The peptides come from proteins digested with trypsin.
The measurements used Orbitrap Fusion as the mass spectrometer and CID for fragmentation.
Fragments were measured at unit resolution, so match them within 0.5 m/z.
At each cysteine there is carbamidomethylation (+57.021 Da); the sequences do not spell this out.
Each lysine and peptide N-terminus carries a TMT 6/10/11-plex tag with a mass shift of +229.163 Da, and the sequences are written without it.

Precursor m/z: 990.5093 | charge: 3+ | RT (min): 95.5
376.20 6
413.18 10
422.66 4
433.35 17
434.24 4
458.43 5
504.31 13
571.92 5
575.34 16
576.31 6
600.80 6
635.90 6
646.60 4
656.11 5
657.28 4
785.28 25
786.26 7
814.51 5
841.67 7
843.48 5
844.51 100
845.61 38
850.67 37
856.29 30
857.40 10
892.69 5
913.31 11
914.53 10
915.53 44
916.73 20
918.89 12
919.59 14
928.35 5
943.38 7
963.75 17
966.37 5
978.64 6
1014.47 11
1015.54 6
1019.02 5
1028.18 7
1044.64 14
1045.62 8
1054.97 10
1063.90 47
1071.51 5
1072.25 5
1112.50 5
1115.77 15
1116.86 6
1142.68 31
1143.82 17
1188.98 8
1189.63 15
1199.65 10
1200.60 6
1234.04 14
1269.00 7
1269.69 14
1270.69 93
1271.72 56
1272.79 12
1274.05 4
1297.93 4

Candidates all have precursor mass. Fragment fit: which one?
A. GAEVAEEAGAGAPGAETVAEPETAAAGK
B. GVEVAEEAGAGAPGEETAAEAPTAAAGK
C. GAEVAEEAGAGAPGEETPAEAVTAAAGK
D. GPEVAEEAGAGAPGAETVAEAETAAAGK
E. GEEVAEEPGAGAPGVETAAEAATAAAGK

Pick B, GVEVAEEAGAGAPGEETAAEAPTAAAGK. The number of matched b and y ions is 12 for A, 21 for B, 11 for C, 8 for D and 8 for E.

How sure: very strong, 99%
Fragment annotation:
376.20 → y1
433.35 → y2
434.24 → y2 13C
458.43 → y8(2+)
504.31 → y3
575.34 → y4
576.31 → y4 13C
814.51 → b6
844.51 → y7
845.61 → y7 13C
850.67 → y16(2+)
892.69 → b17(2+)
915.53 → y8
916.73 → y8 13C
918.89 → b18-H2O(2+)
963.75 → b19(2+)
978.64 → y20(2+)
1014.47 → b8 or y21(2+)
1019.02 → b20-H2O(2+)
1028.18 → b20(2+)
1044.64 → y9
1045.62 → y9 13C
1063.90 → b21(2+)
1071.51 → b9
1115.77 → y10
1116.86 → y10 13C
1142.68 → b10
1143.82 → b10 13C
1199.65 → b11
1200.60 → b11 13C
1234.04 → b25(2+)
1270.69 → b12
1271.72 → b12 13C